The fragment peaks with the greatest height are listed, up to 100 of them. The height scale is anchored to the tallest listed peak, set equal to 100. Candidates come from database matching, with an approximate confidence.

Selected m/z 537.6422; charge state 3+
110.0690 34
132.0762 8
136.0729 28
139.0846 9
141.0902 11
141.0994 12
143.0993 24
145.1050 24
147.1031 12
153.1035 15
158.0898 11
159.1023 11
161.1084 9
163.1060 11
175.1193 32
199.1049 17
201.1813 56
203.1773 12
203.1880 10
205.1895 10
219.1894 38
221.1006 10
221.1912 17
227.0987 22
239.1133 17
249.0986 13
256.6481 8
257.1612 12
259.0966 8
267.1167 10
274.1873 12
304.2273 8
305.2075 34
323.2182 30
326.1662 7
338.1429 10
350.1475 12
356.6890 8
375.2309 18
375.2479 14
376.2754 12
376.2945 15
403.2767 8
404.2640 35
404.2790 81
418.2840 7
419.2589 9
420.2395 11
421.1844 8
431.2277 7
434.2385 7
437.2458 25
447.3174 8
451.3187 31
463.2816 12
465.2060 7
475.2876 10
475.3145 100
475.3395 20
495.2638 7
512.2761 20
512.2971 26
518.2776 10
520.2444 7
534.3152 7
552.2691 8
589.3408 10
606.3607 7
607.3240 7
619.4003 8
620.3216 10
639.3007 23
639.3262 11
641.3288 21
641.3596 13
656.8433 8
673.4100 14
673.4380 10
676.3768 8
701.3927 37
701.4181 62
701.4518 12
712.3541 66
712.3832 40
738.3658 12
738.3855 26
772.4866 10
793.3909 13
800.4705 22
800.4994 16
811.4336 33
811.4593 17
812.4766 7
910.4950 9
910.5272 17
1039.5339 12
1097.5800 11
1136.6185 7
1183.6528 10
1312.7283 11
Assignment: (itraq8)-VAPEVVAEHTVR [0.99]
Modifications: an iTRAQ 8-plex tag on the N-terminus
Elemental formula: C64[13C]7H119N20[15N]O21
Calculated monoisotopic mass: 1609.9095 Da
Error: -2.9 ppm
Explained intensity: 34%
Backbone bonds with an ion: 11 of 11
Neutral mass: 1609.905 Da
Stretches of unproven order: none
Peak annotations: 110.07 imm. H, 158.09 y1-NH3, 175.12 y1, 256.65 y4 2+, 257.16 y2-NH3, 274.19 y2, 326.17 int. PEV, 338.14 int. AEH, 356.69 y6 2+, 375.23 y3, 404.28 b1, 447.32 a2, 475.31 b2, 495.26 y4-NH3, 512.30 y4, 641.33 y5, 673.41 a4, 701.42 b4, 712.38 y6, 772.49 a5, 800.47 b5, 811.43 y7, 910.50 y8, 1039.53 y9, 1136.62 y10

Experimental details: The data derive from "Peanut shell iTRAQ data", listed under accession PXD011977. Source species: Arachis hypogaea. Recorded for this sample: run type: fraction series; material: shell; extract: high-pH reversed-phase peptide fraction; itraq channels: mixed treatment conditions. The digest was prepared with trypsin. Instrument: TripleTOF 5600.